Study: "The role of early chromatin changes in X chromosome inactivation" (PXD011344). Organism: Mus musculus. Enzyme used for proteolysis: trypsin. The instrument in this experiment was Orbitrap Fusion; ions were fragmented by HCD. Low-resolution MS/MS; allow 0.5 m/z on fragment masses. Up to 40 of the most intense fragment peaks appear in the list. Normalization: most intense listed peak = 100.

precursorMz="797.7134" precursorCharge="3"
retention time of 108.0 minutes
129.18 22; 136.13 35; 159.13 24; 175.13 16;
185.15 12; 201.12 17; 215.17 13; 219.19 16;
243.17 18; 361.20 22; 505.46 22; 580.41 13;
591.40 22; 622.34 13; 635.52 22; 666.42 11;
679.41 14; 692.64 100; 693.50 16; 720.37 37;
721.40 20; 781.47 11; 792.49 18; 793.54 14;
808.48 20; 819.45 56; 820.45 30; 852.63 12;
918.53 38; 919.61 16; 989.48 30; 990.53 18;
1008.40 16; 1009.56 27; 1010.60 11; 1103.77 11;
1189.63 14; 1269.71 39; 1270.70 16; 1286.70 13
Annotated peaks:
y12^2 692.64
y6 819.45
y11-17 1269.71
y7 918.53
y5 720.37
imm Y 136.13
y6 13C 820.45
y8 989.48
imm W 159.13
y2 361.20
y4 591.40
b6 808.48
y5 13C 721.40
y14^2 792.49
y8 13C 990.53
b2 243.17
y11-17 13C 1270.70
y7 13C 919.61
b8 1008.40
y1 175.13
y10 1189.63
b5 622.34
y11 1286.70
a2 215.17
Proposed peptide: IETDYWPCPPSLAVVETEWR
Confidence: high
Molecular formula: C110H159N25O33S; Theoretical neutral mass: 2390.1253 Da; Precursor error: -2.9 ppm; Cleavages seen: 13 of 19; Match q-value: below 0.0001; Source protein: Dematin (Dmtn, Q9WV69); Protein positions: 187-206; Residues the ladder does not order: I1-E2, T3-Y5, P7-C8, S11-L12, T17-E18